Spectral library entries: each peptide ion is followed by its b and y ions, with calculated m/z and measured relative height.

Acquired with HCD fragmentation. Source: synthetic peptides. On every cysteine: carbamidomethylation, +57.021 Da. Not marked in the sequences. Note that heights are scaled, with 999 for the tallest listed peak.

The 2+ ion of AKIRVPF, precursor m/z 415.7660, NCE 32
631.393, 999 = y5; 263.139, 290 = y2; 518.309, 200 = y4; 380.247, 150 = y6(2+); 469.325, 140 = b4; 568.393, 120 = b5; 200.139, 90 = b2; 759.488, 80 = y6
166.086, 50 = y1; 333.227, 30 = b6(2+); 313.223, 20 = b3

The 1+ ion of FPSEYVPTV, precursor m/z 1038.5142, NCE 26
723.335, 999 = b6; 624.266, 220 = b5; 316.187, 170 = y3; 461.203, 80 = b4; 415.255, 60 = y4; 921.435, 30 = b8; 245.128, 20 = b2; 332.160, 20 = b3
820.388, 20 = b7

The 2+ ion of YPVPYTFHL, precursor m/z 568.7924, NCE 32
777.393, 999 = y6; 261.123, 659 = b2; 269.161, 380 = y2; 389.200, 290 = y6(2+); 876.461, 140 = y7; 517.277, 130 = y4; 360.192, 120 = b3; 416.229, 110 = y3
680.340, 100 = y5; 973.514, 50 = y8; 438.734, 20 = y7(2+); 487.261, 20 = y8(2+); 868.424, 20 = b7; 457.245, 10 = b4; 503.245, 10 = b8(2+)

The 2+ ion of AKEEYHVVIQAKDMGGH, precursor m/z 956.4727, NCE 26
956.462, 999 = y9; 857.415, 50 = b7; 156.077, 40 = y1; 1055.530, 40 = y10; 401.160, 30 = y4; 621.288, 30 = b5; 516.187, 20 = y5; 715.319, 20 = y7
758.347, 20 = b6; 856.907, 20 = y15(2+); 1154.599, 20 = y11; 1291.658, 20 = y12; 644.282, 10 = y6; 878.938, 10 = b16(2+); 1069.568, 10 = b9

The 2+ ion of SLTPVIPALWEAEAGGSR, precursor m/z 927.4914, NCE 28
1243.607, 999 = y12; 776.910, 270 = y15(2+); 611.376, 160 = b6; 498.292, 140 = b5; 622.307, 120 = y12(2+); 201.123, 90 = b2; 302.171, 90 = b3; 678.849, 90 = y13(2+)
962.433, 90 = y9; 1356.691, 80 = y13; 1552.812, 80 = y15; 827.433, 70 = y16(2+); 776.353, 40 = y8; 447.231, 30 = y5; 647.311, 30 = y7; 1075.517, 30 = y10
376.194, 20 = y4; 1146.554, 20 = y11; 1455.759, 20 = y14; 576.274, 10 = y6

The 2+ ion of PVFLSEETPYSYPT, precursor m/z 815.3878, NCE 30
217.118, 999 = y2; 903.446, 220 = b8; 802.398, 100 = b7; 344.197, 80 = b3; 380.182, 60 = y3; 457.281, 50 = b4; 197.128, 30 = b2; 544.313, 30 = b5
673.356, 30 = b6; 120.066, 20 = y1; 1000.499, 20 = b9; 1163.562, 20 = b10; 1250.594, 20 = b11; 1413.657, 10 = b12

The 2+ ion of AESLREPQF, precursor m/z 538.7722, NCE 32
876.457, 999 = y7; 201.087, 490 = b2; 911.458, 260 = b8; 166.086, 250 = y1; 686.347, 220 = b6; 676.341, 150 = y5; 789.425, 120 = y6; 391.198, 110 = y3
288.119, 80 = b3; 557.304, 80 = b5; 783.400, 80 = b7; 392.203, 40 = b7(2+); 456.233, 40 = b8(2+); 1005.500, 40 = y8; 294.145, 30 = y2; 343.677, 30 = b6(2+)
520.240, 10 = y4

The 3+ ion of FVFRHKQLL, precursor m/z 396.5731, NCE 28
471.288, 999 = y7(2+); 520.822, 849 = y8(2+); 472.267, 380 = b7(2+); 132.102, 250 = y1; 528.809, 210 = b8(2+); 245.186, 150 = y2; 247.144, 110 = b2; 408.237, 90 = b6(2+)
550.314, 60 = b4; 815.468, 60 = b6; 638.398, 50 = y5; 501.340, 40 = y4; 687.373, 40 = b5; 373.245, 30 = y3; 943.526, 20 = b7